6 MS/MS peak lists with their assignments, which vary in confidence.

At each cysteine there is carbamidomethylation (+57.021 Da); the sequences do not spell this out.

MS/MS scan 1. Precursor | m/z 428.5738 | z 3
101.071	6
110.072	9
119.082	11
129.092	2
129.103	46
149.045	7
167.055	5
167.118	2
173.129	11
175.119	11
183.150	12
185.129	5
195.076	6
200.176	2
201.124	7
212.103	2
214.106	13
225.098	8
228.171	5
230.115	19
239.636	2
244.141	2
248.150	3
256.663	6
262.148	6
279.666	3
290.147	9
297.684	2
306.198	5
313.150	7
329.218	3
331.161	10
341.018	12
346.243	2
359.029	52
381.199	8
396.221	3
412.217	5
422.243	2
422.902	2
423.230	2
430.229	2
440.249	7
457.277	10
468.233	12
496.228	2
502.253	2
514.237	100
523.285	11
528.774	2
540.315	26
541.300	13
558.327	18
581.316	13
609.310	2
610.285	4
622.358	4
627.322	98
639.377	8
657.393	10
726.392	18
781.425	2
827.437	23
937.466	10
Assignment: KVTQTVLSHS(fo)R
Estimated confidence: 60%
Other contenders: KVTQTVLS(fo)HSR (prob. 30%)
Localization is not certain.
Peak assignments under the best match:
101.071 → imm. Q
110.072 → imm. H
173.129 → internal VT-CO
175.119 → y1
200.176 → a2
201.124 → internal VT
212.103 → internal TQ-H2O
214.106 → y3²⁺
225.098 → internal SH
228.171 → b2
230.115 → internal TQ
279.666 → b5²⁺
290.147 → y2
313.150 → internal TQT-H2O
329.218 → b3
331.161 → internal TQT
422.902 → parent-NH3³⁺
430.229 → internal VTQT
440.249 → b4-NH3
457.277 → b4
496.228 → y4-H2O
514.237 → y4
528.774 → y9²⁺
540.315 → b5-H2O
541.300 → b5-NH3
558.327 → b5
609.310 → y5-H2O
627.322 → y5
639.377 → b6-H2O
657.393 → b6
726.392 → y6
827.437 → y7

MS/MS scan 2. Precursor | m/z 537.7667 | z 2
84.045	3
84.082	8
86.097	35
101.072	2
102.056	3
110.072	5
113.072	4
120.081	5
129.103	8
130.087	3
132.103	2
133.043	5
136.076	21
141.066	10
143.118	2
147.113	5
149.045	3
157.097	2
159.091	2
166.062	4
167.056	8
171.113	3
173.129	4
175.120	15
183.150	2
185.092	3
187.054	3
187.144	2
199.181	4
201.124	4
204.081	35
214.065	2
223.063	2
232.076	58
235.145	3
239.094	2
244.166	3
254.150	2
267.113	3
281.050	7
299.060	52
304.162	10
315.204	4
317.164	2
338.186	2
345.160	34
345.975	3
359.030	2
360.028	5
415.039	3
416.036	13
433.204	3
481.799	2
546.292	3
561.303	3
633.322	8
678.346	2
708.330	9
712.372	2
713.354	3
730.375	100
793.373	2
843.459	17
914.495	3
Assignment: CALPSLEER
Estimated confidence: 99%
Other contenders: n/a
Mods: only the fixed ones
Stretches of unproven order: none
Peak assignments:
84.045 → imm. E-H2O
86.097 → imm. L/I
102.056 → imm. E
133.043 → a1
157.097 → internal PS-CO
173.129 → internal SL-CO
175.120 → y1
185.092 → internal PS
201.124 → internal SL
204.081 → a2
214.065 → b2-H2O
232.076 → b2
304.162 → y2
317.164 → y5²⁺
345.160 → b3
433.204 → y3
546.292 → y4
633.322 → y5
713.354 → y6-NH3
730.375 → y6
843.459 → y7
914.495 → y8

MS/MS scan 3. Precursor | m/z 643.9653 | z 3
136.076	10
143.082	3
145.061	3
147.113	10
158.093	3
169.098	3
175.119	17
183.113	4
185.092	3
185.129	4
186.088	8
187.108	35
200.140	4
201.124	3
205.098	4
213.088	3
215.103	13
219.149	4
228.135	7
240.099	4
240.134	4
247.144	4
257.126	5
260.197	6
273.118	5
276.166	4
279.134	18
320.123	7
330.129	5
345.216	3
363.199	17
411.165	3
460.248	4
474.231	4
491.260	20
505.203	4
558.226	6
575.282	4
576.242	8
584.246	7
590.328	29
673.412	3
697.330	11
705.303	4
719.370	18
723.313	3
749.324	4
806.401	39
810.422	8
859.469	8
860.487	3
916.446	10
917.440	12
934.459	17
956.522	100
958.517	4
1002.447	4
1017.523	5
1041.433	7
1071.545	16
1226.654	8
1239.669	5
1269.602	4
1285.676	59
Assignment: FGDGGAAFSGQQSEVQSTR at M+1
Estimated confidence: 99%
Other contenders: n/a
Mods: none
Stretches of unproven order: F1-G2, G4-A6, S9-Q11
Peak assignments:
158.093 → y1-NH3
175.119 → y1
186.088 → internal GGA
205.098 → b2
257.126 → internal GGAA
273.118 → internal SGQ
276.166 → y2
320.123 → b3
363.199 → y3
474.231 → y4-NH3
491.260 → y4
505.203 → b6
558.226 → b7-H2O
576.242 → b7
590.328 → y5
705.303 → b8-H2O
719.370 → y6
723.313 → b8
806.401 → y7
916.446 → y8-H2O
917.440 → y8-NH3
934.459 → y8

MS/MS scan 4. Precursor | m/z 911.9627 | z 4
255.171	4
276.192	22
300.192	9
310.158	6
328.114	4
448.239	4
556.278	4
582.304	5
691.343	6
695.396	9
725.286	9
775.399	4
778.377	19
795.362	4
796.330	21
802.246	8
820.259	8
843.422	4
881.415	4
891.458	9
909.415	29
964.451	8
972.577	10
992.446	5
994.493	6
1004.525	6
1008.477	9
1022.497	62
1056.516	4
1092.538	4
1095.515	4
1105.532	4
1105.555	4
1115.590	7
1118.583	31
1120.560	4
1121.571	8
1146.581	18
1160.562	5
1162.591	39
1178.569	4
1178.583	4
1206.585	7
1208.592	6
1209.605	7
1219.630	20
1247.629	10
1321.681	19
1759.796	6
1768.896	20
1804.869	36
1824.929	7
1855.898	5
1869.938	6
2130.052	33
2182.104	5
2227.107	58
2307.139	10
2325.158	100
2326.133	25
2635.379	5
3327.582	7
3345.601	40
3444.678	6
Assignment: SLVPDDPYHALLPPPYTPS(fo)SHLTPLIQSEFER
Estimated confidence: 15%
Other contenders: SLVPDDPYHALLPPPYTPSS(fo)HLTPLIQSEFER (prob. 15%)
Localization is not certain.
Peak assignments under the best match:
300.192 → b3
328.114 → internal PDD
556.278 → internal PPPYT
582.304 → internal PYHAL
725.286 → internal PDDPYH
775.399 → y20³⁺
795.362 → y6
1008.477 → y17-NH3²⁺
1056.516 → y18-H2O²⁺
1095.515 → b10
1105.532 → y19-NH3²⁺
1118.583 → y9
1162.591 → y20²⁺
1208.592 → b11
1209.605 → b11+i
1219.630 → y10
1321.681 → b12
1768.896 → y15
1869.938 → y16
2130.052 → y18
2227.107 → y19
2307.139 → y20-NH3
3345.601 → y29
3444.678 → y30

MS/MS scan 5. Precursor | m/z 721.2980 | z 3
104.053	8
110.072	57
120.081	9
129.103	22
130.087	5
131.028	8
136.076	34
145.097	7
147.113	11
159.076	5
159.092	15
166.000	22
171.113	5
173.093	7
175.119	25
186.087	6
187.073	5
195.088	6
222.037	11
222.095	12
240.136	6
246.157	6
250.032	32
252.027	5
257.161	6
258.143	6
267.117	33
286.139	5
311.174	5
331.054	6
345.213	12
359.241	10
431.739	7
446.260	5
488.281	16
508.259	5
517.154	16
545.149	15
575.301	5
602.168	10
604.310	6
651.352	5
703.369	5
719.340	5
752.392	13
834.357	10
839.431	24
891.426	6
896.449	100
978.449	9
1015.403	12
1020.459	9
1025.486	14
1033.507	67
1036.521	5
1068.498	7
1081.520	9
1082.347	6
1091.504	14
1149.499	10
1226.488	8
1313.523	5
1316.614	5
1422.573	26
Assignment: MYGEDETWESVDDDGREK at M+1
Estimated confidence: 90%
Other contenders: n/a
Mods: none
Stretches of unproven order: Y2-W8, S10-V11, D14-E17
Peak assignments:
104.053 → imm. M
129.103 → y1-H2O
130.087 → y1-NH3
136.076 → imm. Y
147.113 → y1
159.092 → imm. W
258.143 → y2-H2O
267.117 → a2
604.310 → y5
719.340 → y6
834.357 → y7
1015.403 → y17²⁺
1020.459 → y9
1149.499 → y10

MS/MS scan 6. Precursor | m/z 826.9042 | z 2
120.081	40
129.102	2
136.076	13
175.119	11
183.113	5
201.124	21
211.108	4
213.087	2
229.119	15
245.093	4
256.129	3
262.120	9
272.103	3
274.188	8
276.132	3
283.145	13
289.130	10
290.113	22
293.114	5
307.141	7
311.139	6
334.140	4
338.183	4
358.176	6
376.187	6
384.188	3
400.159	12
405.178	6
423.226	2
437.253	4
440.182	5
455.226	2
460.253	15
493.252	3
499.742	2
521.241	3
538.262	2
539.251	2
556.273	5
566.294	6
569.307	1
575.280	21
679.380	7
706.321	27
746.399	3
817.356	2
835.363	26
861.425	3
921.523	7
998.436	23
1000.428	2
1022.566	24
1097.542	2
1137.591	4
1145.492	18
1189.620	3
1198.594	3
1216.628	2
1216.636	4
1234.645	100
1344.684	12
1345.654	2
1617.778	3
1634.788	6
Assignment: (fo)-LGGQATVHDVQGTWR
Estimated confidence: 40%
Other contenders: n/a
Peak assignments:
175.119 → y1
256.129 → b3
384.188 → b4
455.226 → b5
499.742 → y8²⁺
538.262 → b6-H2O
539.251 → b6-NH3
556.273 → b6
746.399 → y6
861.425 → y7
1097.542 → y9
1198.594 → y10

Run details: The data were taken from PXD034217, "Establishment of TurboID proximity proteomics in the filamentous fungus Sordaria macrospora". Sample from Sordaria macrospora. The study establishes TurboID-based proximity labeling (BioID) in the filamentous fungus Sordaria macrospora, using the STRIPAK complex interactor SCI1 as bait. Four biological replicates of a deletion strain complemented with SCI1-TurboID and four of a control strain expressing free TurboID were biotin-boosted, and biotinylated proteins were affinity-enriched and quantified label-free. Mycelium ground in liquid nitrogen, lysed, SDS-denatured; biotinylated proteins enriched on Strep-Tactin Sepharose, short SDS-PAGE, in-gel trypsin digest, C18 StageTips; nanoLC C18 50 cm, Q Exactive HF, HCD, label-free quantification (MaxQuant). Digestion protease: trypsin. Mass spectrometer used: Q Exactive HF. These are deconvoluted peaks, so an ion of higher charge, the precursor included, can appear at its 1+ m/z.